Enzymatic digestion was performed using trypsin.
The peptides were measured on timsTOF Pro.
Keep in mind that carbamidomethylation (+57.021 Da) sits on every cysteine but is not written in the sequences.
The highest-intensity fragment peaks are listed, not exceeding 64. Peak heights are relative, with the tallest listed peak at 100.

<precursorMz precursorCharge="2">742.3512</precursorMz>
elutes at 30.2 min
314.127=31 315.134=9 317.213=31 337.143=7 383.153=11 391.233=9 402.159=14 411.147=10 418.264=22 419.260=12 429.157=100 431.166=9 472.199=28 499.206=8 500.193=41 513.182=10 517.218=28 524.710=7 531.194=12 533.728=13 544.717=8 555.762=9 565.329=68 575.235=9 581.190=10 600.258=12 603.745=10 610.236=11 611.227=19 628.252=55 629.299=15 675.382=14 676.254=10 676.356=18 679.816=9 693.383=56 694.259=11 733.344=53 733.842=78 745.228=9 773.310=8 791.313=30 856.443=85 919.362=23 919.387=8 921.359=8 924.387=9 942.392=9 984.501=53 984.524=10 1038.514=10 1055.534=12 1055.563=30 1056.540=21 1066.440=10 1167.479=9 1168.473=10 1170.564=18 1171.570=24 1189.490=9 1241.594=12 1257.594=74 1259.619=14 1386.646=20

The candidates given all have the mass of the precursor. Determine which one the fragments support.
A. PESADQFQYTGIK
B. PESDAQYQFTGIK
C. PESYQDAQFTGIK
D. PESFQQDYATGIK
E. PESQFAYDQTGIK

Answer: B (PESDAQYQFTGIK).

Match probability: 99%
Peak assignments: 314.127 b_3, 317.213 y_3, 402.159 internal SDAQ, 411.147 b_4-H2O, 418.264 y_4, 429.157 b_4, 472.199 a_5, 500.193 b_5, 565.329 y_5, 600.258 a_6, 610.236 b_6-H2O, 611.227 b_6-NH3, 628.252 b_6, 629.299 y_11^2, 675.382 y_6-H2O, 676.356 y_6-NH3, 693.383 y_6, 733.344 prec-H2O^2, 733.842 prec-NH3^2, 773.310 b_7-H2O, 791.313 b_7, 856.443 y_7, 919.387 b_8, 984.524 y_8, 1038.514 y_9-NH3, 1055.563 y_9, 1066.440 b_9, 1167.479 b_10, 1168.473 b_10 13C, 1170.564 y_10, 1171.570 y_10 13C, 1257.594 y_11, 1386.646 y_12